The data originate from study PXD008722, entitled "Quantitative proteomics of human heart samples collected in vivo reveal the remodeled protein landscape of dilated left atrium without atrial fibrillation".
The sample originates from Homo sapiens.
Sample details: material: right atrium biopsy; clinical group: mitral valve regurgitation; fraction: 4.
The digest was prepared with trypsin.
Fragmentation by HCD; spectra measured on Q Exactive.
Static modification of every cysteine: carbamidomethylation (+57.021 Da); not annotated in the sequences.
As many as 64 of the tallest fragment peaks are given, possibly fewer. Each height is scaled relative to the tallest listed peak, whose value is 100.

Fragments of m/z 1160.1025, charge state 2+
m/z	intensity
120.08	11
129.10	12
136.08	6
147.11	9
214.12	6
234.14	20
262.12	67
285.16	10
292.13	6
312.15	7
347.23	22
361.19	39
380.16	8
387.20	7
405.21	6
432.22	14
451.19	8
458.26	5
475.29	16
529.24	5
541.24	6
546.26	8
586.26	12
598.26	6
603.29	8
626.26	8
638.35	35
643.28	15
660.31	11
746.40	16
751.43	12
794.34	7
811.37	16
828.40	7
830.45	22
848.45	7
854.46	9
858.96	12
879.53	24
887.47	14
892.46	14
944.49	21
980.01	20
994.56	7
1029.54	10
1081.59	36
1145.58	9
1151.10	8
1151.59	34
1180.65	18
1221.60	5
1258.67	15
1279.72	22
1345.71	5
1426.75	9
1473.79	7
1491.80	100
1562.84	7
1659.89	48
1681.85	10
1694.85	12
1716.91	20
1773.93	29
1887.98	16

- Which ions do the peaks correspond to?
  147.11 → y1 +K
234.14 → y2 +S
347.23 → y3 +I
475.29 → y4 +Q
638.35 → y5 +Y
751.43 → y6 +I
879.53 → y7 +K
994.56 → y8 +D
1081.59 → y9 +S
1180.65 → y10 +V
1279.72 → y11 +V
1491.80 → y13 +PD
746.40 → y13++
1562.84 → y14 +A
1659.89 → y15 +P
830.45 → y15++
1716.91 → y16 +G
858.96 → y16++
1773.93 → y17 +G
887.47 → y17++
1887.98 → y18 +N
944.49 → y18++
980.01 → y19++ +A
1029.54 → y20++ +V
262.12 → b2 +FN
361.19 → b3 +V
432.22 → b4 +A
546.26 → b5 +N
603.29 → b6 +G
660.31 → b7 +G
828.40 → b9 +PA
1681.85 → b17
129.10 → y1-H2O
458.26 → y4-NH3
1473.79 → y13-H2O
529.24 → b5-NH3
586.26 → b6-NH3
643.28 → b7-NH3
811.37 → b9-NH3
1221.60 → b13-NH3
1151.10 → parent-H2O++
1151.59 → parent-NH3++
214.12 → int. NV
285.16 → int. NVA
292.13 → int. YQ
312.15 → int. PDV
405.21 → int. IYQ
120.08 → imm(F)
136.08 → imm(Y)

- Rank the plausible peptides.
  * FNVANGGPAPDVVSDKIYQISK (0.99)

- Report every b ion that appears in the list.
  b2, b3, b4, b5, b6, b7, b9 and b17.

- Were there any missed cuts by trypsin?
  1; cleavage was missed after K16.

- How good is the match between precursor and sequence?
  That is an error of -0.1 ppm, since the calculated m/z is 1160.1026.

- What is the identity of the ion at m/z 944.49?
  What appears at m/z 944.49 is y18++, namely the last 18 residues (NGGPAPDVVSDKIYQISK), charge 2+.